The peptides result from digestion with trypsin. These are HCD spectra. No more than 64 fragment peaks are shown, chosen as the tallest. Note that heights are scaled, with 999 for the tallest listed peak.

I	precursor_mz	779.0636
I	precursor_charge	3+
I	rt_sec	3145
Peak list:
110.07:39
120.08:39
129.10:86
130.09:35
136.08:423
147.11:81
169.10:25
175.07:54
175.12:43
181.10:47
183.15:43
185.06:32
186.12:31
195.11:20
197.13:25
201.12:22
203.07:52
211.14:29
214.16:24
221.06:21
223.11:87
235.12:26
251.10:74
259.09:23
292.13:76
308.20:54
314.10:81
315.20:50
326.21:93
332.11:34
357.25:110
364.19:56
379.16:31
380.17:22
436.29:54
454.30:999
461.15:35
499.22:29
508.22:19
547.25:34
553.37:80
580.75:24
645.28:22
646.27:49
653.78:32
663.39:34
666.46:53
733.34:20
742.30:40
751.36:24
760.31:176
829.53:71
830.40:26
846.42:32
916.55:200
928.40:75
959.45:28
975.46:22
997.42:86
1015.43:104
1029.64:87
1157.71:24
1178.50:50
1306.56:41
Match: DSEEGKNPASYQISYLVPPIK
Assignment confidence: 0.99
Mods: none | Molecular formula: C105H163N25O35 | Mass error: -2.3 ppm | Bond coverage: 16 of 20
Annotation: 147.11 y1+, 357.25 y3+, 454.30 y4+, 553.37 y5+, 666.46 y6+, 829.53 y7+, 916.55 y8+, 1029.64 y9+, 203.07 b2+, 332.11 b3+, 461.15 b4+, 646.27 b6+, 760.31 b7+, 928.40 b9+, 1015.43 b10+, 508.22 b10++, 1178.50 b11+, 1306.56 b12+, 653.78 b12++, 129.10 y1-H2O+, 130.09 y1-NH3+, 436.29 y4-H2O+, 185.06 b2-H2O+, 314.10 b3-H2O+, 742.30 b7-H2O+, 997.42 b10-H2O+, 499.22 b10-H2O++, 580.75 b11-H2O++, 175.07 a2+, 169.10 PA internal, 183.15 PI-CO internal, 186.12 GK internal, 195.11 PP internal, 197.13 VP internal, 201.12 IS internal, 211.14 PI internal, 223.11 SY-CO internal, 251.10 SY internal, 259.09 EE internal, 292.13 YQ internal, 308.20 PPI internal, 364.19 ISY internal, 379.16 SYQ internal, 547.25 PASYQ internal, 136.08 imm Y